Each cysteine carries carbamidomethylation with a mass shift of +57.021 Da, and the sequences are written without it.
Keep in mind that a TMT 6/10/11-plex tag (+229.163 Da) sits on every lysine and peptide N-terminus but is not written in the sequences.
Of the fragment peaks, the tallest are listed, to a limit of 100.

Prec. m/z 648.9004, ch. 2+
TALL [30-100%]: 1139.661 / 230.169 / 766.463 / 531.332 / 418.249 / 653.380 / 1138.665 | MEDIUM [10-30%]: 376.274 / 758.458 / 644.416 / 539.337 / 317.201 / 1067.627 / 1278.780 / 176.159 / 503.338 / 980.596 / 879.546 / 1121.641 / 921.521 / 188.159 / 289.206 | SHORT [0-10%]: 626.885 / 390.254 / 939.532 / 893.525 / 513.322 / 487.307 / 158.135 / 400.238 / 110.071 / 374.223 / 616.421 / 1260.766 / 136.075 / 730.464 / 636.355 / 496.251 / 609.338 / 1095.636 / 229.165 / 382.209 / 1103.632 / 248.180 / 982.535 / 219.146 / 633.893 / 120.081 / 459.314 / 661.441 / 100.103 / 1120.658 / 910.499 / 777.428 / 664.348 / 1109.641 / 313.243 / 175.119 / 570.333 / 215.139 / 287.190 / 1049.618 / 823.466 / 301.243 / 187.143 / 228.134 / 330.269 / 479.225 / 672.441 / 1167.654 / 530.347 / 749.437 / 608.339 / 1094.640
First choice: STILNYK (prob. 0.99)
PTMs: only the fixed ones | Chemical formula: C54[13C]8H103N11[15N]2O16 | Calculated mass: 1295.7855 Da | Matched intensity: 60% | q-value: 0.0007 | Protein match: Signal transducer and activator of transcription (NEMVEDRAFT_v1g241935, A7S084) | Species: Nematostella vectensis | Residues the ladder does not order: none
Fragment ions:
376.274 → y1+
539.337 → y2+
653.380 → y3+
766.463 → y4+
879.546 → y5+
980.596 → y6+
317.201 → b1+
418.249 → b2+
531.332 → b3+
644.416 → b4+
758.458 → b5+
921.521 → b6+
636.355 → y3-NH3+
749.437 → y4-NH3+
400.238 → b2-H2O+
513.322 → b3-H2O+
289.206 → a1+
390.254 → a2+
503.338 → a3+
616.421 → a4+
730.464 → a5+
893.525 → a6+
187.143 → internal TI-CO
215.139 → internal TI
228.134 → internal LN
136.075 → imm. Y
230.169 → tag ion

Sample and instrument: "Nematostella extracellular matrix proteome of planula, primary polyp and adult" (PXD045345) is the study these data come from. Source species: Nematostella vectensis. The sample: material: decellularized mesoglea (extracellular matrix). Digestion of the proteins employed trypsin. Which instrument? Q Exactive.